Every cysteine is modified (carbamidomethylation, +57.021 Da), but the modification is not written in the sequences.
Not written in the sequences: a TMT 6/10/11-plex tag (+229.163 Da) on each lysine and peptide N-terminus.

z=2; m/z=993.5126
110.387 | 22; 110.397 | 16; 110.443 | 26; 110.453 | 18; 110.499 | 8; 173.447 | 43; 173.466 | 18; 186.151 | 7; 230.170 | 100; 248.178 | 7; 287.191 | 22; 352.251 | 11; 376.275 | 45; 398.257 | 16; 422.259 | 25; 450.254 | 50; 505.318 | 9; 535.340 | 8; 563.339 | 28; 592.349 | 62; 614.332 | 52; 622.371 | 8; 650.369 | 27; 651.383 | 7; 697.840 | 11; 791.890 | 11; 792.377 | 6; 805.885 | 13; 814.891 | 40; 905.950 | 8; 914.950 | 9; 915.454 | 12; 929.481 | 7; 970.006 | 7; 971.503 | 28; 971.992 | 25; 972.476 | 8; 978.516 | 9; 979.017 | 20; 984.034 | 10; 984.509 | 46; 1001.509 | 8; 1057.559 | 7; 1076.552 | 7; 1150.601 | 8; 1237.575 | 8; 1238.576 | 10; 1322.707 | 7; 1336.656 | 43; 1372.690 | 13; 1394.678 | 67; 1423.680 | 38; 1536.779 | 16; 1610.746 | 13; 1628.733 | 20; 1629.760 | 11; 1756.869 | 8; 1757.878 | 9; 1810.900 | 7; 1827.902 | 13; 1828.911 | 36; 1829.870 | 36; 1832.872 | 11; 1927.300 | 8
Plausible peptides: {"GYISPYFVTDSEK + a sodium ion in place of a proton (+21.982 Da) (site open)": "good"}
Precursor neutral mass: 1985.011 Da
Ion assignments:
  230.170 tag ion
  287.191 b1
  376.275 y1
  422.259 a2
  450.254 b2
  505.318 y2
  535.340 a3
  563.339 b3
  592.349 y3
  622.371 a4
  650.369 b4
  929.481 y6
  984.509 p-H2O++
  1057.559 b7
  1076.552 y7
  1336.656 y9
  1394.678 b10
  1423.680 y10
  1536.779 y11
  1610.746 b12

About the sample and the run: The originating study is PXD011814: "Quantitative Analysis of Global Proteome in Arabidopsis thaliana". Species sampled: Arabidopsis thaliana. Sample details: material: seedling. Proteolytic enzyme: trypsin. Fragment spectra were generated by HCD and measured on Q Exactive.